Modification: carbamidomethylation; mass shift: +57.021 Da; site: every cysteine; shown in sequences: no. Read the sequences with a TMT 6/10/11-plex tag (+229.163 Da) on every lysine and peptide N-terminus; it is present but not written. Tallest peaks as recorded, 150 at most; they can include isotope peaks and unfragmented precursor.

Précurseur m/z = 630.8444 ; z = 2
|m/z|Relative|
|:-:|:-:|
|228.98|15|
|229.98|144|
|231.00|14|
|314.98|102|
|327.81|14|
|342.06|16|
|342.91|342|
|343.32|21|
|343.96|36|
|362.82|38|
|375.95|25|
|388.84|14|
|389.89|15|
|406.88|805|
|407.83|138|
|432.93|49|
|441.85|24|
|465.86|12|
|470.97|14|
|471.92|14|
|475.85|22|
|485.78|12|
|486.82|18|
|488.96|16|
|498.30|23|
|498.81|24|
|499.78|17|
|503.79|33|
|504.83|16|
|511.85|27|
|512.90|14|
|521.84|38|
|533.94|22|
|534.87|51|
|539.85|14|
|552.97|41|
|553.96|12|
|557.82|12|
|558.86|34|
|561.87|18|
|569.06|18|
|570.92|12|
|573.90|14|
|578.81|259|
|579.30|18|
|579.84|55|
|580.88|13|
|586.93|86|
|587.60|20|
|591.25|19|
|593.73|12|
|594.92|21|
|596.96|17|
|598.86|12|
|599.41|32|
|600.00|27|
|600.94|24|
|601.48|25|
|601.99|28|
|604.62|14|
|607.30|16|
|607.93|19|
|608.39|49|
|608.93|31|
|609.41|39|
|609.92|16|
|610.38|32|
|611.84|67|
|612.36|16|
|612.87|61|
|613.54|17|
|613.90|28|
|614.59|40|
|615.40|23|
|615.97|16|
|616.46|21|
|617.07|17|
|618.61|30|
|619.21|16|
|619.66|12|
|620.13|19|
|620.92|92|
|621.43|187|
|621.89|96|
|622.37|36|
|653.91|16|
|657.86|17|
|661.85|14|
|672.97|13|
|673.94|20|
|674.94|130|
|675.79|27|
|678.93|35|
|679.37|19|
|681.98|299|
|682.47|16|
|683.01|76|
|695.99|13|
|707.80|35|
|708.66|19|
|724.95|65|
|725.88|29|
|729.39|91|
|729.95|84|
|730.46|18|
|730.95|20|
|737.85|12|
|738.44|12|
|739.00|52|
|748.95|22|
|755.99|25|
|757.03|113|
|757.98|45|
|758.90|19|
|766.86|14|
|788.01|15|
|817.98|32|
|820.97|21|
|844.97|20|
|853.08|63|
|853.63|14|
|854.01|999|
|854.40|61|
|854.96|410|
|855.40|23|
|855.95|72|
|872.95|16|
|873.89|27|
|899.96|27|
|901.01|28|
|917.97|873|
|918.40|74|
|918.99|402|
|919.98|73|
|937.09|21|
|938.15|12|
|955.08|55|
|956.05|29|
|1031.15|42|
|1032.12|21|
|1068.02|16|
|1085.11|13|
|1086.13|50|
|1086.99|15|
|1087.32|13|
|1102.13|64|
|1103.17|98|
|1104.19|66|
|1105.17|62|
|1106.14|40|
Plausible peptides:
* LPLEGN[+0.9840]TMR: 0.95
Formula: C51[13C]4H94N13[15N]O17S
Theoretical neutral mass: 1259.6747 Da
Precursor error: -0.3 ppm
Intensity explained: 47%
Bond coverage: 8 of 8
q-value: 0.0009
Peak identities:
- a1, 314.98
- b1, 342.91
- y3, 406.88
- y3+i, 407.83
- y4, 521.84
- b3, 552.97
- b3+i, 553.96
- y5, 578.81
- precursor-H2O^2, 621.43
- b4, 681.98
- b5, 739.00
- y7, 820.97
- b6, 854.01
- y8-NH3, 901.01
- y8, 917.97
- b7-H2O, 937.09
- b7, 955.08
- b7+i, 956.05
- b8, 1086.13
- b8+i, 1086.99

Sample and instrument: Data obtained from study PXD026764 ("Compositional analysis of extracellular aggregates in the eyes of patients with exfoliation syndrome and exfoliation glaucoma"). The analysed material came from Homo sapiens. Capsules decellularized, lysed in SDS, S-trap trypsin digestion, TMT 11-plex labeling, pH 9 reversed-phase step elution by ACN percentage, then low-pH C18 nanoLC on Orbitrap Fusion with MS3 reporter detection. Sample conditions: material: lens capsule; fraction: 17% acetonitrile elution step. Enzyme used for proteolysis: trypsin. Instrument = Orbitrap Fusion; fragmentation = CID. The fragment scans are low resolution (about ±0.5 m/z).